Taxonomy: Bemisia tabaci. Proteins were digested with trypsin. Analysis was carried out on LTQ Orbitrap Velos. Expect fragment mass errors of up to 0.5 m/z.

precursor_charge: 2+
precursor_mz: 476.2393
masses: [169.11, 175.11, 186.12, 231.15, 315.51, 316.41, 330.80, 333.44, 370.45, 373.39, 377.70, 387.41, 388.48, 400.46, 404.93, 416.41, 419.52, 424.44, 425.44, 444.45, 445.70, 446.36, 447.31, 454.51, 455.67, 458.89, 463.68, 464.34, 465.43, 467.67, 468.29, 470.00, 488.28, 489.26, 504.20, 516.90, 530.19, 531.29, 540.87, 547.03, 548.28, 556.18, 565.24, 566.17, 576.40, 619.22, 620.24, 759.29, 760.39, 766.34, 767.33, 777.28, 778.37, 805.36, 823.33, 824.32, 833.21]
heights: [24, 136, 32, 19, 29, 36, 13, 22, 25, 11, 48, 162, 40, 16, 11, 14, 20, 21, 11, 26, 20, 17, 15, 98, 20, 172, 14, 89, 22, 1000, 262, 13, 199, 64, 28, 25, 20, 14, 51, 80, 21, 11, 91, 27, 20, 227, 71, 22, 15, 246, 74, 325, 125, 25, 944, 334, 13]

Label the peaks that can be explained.
175.11 (y1 +R); 488.28 (y4 +TPD); 619.22 (y5 +M); 766.34 (y6 +F); 823.33 (y7 +G); 186.12 (b2 +KG); 464.34 (b4 +FM); 565.24 (b5 +T); 777.28 (b7 +PD); 805.36 (y7-H2O); 169.11 (b2-NH3); 759.29 (b7-H2O); 465.43 (b4 isotope); 489.26 (y4 isotope); 566.17 (b5 isotope); 620.24 (y5 isotope); 767.33 (y6 isotope); 778.37 (b7 isotope); 824.32 (y7 isotope)

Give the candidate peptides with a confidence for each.
KGFMTPDR
Confidence in the match: near certain
Close rivals: none in contention

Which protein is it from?
Troponin I (BEMITA_LOCUS4324, A0A9P0G4D5), residues 42 to 49.